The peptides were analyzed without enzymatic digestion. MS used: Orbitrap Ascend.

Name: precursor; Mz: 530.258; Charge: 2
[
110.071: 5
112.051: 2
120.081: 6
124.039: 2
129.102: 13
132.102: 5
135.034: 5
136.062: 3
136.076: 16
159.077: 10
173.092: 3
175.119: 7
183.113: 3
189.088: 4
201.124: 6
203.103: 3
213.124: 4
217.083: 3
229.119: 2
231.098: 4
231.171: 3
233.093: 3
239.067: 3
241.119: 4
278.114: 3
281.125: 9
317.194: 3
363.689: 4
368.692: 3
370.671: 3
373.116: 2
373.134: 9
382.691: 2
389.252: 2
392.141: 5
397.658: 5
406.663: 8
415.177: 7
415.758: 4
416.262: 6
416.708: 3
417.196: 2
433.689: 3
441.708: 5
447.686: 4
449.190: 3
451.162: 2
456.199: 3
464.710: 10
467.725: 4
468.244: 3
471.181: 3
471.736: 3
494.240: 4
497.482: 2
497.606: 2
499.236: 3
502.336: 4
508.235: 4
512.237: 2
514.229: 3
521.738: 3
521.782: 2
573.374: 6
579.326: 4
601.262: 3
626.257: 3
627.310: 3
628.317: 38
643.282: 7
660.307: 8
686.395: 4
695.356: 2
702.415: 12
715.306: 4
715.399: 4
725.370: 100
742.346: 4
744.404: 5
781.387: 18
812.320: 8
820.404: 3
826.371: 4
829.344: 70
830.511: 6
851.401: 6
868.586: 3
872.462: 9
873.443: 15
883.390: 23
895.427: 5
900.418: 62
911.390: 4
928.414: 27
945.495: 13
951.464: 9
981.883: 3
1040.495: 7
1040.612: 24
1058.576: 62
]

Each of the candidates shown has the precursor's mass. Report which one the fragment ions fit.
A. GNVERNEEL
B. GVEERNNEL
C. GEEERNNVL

(C)
The counts of b and y ions that match are 3 for A, 4 for B and 10 for C.

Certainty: confident, 99%
Ions assigned: y(1) 132.10, a(2) 159.08, y(2) 231.17, b(7)-NH3(2+) 406.66, b(7)(2+) 415.18, b(8)-NH3(2+) 456.20, b(8)(2+) 464.71, b(5) 601.26, b(6) 715.31, y(6) 744.40, b(7)-NH3 812.32, b(7) 829.34, y(7) 873.44, a(8) 900.42, b(8)-NH3 911.39, b(8) 928.41